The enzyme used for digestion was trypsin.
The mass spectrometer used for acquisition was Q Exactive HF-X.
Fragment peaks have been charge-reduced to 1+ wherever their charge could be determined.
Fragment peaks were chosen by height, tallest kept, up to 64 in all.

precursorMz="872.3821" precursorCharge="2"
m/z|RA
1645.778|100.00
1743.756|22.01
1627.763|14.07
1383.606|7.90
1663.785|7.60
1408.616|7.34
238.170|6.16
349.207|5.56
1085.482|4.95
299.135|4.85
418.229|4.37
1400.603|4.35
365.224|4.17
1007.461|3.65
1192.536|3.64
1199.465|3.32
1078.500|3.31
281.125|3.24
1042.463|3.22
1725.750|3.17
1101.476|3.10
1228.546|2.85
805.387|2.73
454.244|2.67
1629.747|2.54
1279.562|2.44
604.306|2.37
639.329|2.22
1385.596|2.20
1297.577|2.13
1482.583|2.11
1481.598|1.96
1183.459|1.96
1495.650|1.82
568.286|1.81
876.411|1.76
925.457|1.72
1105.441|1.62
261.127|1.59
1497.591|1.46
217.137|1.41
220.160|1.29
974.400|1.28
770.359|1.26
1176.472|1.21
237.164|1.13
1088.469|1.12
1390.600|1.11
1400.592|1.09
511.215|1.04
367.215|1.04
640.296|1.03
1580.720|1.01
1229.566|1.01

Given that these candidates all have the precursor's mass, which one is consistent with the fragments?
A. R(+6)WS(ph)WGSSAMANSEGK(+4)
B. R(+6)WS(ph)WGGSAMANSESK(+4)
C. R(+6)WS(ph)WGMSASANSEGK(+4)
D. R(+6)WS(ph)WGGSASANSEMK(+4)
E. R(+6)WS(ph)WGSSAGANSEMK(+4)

Candidate B, R(+6)WS(ph)WGGSAMANSESK(+4). Matched b and y ions stand at 3 for A, 12 for B, 3 for C, 5 for D and 3 for E.

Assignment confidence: high, 99%
Peak annotations: {"238.170": "y2", "367.215": "y3", "454.244": "y4", "568.286": "y5", "639.329": "y6", "770.359": "y7", "1042.463": "y11", "1228.546": "y12", "349.207": "b2", "974.400": "b8", "1105.441": "b9", "1176.472": "b10", "220.160": "y2-H2O", "1297.577": "y13-H3PO4", "418.229": "b3-H3PO4", "604.306": "b4-H3PO4", "805.387": "b7-H3PO4", "876.411": "b8-H3PO4", "1007.461": "b9-H3PO4", "1078.500": "b10-H3PO4", "1192.536": "b11-H3PO4", "1279.562": "b12-H3PO4", "640.296": "b12-H3PO4 2+", "1408.616": "b13-H3PO4", "1495.650": "b14-H3PO4", "1743.756": "precursor"}